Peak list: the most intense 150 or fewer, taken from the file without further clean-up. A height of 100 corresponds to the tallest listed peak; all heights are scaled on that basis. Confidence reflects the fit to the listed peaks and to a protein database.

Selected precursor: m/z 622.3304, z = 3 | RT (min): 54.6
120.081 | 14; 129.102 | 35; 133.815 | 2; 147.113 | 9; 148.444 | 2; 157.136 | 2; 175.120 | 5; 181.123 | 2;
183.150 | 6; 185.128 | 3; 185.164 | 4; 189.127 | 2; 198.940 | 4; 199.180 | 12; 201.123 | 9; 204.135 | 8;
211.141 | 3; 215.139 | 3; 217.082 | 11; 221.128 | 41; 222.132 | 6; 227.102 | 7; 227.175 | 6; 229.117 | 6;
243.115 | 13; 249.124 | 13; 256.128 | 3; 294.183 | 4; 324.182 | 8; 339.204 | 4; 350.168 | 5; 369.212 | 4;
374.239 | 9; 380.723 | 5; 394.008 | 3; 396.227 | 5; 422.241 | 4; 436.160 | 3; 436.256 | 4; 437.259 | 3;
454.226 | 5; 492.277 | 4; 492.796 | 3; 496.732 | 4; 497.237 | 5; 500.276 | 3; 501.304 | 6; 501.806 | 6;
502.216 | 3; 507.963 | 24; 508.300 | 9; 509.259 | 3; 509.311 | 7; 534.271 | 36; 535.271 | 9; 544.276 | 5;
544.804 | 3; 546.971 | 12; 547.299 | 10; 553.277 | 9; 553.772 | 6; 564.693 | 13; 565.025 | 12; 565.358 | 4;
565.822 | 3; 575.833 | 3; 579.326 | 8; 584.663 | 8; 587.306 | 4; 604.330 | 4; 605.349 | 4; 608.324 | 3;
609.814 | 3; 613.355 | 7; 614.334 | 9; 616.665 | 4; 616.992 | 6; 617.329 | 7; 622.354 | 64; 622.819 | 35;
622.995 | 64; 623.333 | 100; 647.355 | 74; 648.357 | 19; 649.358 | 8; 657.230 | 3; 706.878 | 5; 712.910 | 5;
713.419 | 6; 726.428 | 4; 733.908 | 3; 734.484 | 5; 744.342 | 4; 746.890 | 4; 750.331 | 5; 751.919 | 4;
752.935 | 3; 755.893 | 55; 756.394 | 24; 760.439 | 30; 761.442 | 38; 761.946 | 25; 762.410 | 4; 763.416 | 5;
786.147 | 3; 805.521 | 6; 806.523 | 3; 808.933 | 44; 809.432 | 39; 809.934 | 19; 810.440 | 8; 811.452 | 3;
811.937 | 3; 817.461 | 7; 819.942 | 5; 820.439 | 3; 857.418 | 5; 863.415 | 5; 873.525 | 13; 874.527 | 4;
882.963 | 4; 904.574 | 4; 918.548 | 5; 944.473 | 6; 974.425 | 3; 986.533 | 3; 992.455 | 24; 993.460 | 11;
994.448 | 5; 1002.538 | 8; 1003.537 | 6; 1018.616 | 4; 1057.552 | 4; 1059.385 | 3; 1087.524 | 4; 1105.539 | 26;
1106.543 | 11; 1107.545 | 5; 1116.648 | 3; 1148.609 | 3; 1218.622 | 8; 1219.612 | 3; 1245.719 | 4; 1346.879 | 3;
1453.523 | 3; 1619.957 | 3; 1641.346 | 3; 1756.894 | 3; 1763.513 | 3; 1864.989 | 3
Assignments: 147.113: y1, 204.135: y2, 374.239: y4, 534.271: y5, 647.355: y6, 324.182: y6(2+), 760.439: y7, 380.723: y7(2+), 873.525: y8, 808.933: y14(2+), 249.124: b2, 750.331: b6, 863.415: b7, 992.455: b8, 496.732: b8(2+), 1105.539: b9, 553.277: b9(2+), 1218.622: b10, 609.814: b10(2+), 129.102: y1-H2O, 614.334: y11-NH3(2+), 1087.524: b9-H2O, 221.128: a2, 199.180: int(LI-CO), 227.175: int(LI), 502.216: int(DEKE), 120.081: F immonium, 222.132: a2 M+1, 497.237: b8(2+) M+1, 535.271: y5 M+1, 648.357: y6 M+1, 649.358: y6 M+2, 809.432: y14(2+) M+1, 809.934: y14(2+) M+2, 810.440: y14(2+) M+3, 874.527: y8 M+1, 993.460: b8 M+1, 1106.543: b9 M+1, 1107.545: b9 M+2
Peptide matches: {"TFDEKELELIIC(cam)GLGK": "99%"}
Modifications: carbamidomethylation on C12
Elemental formula: C83H137N19O27S
Precursor mass error: +2.2 ppm
Matched intensity: 40%
Precursor neutral mass: 1863.969 Da

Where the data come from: Conditions of this sample: run type: standard. The fragments were produced by HCD. Source: synthetic peptides.